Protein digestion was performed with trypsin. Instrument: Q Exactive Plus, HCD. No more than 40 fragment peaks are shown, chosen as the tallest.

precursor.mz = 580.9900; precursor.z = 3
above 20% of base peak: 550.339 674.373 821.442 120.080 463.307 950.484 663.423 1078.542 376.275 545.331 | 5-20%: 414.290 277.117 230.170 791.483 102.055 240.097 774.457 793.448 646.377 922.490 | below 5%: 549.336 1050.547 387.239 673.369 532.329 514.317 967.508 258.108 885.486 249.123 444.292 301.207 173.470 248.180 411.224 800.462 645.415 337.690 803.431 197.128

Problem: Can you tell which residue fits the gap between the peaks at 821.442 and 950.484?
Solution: A gap of 129.042 fits glutamate (E), residue mass 129.043.

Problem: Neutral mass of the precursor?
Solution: The m/z less the proton mass (1.00728), all multiplied by 3, is 1739.948 Da.

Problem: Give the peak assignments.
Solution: imm E (102.055) | imm F (120.080) | cleaved tag (230.170) | int(EQ-H2O) (240.097) | int(EF-CO) (249.123) | int(EQ) (258.108) | int(EF) (277.117) | b1+ (301.207) | y1+ (376.275) | y5-H2O++ (387.239) | b2+ (414.290) | y2+ (463.307) | y3-H2O+ (532.329) | b3+ (545.331) | y3+ (550.339) | y4-H2O+ (645.415) | a4+ (646.377) | y4+ (663.423) | b4+ (674.373) | y5-NH3+ (774.457) | y5+ (791.483) | a5+ (793.448) | b5-H2O+ (803.431) | b5+ (821.442) | a6+ (922.490) | b6+ (950.484) | a7+ (1050.547) | b7+ (1078.542)

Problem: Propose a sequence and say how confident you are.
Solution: [+229.1629]-ALMEFEQLSSK[+229.1629]
P(correct): 99%

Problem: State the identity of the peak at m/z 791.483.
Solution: The signal at m/z 791.483 is annotated y5+: the last 5 residues (QLSSK), charge 1+.

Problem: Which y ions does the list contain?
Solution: y1, y2, y3, y4 and y5.

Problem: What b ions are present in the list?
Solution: b1, b2, b3, b4, b5, b6 and b7.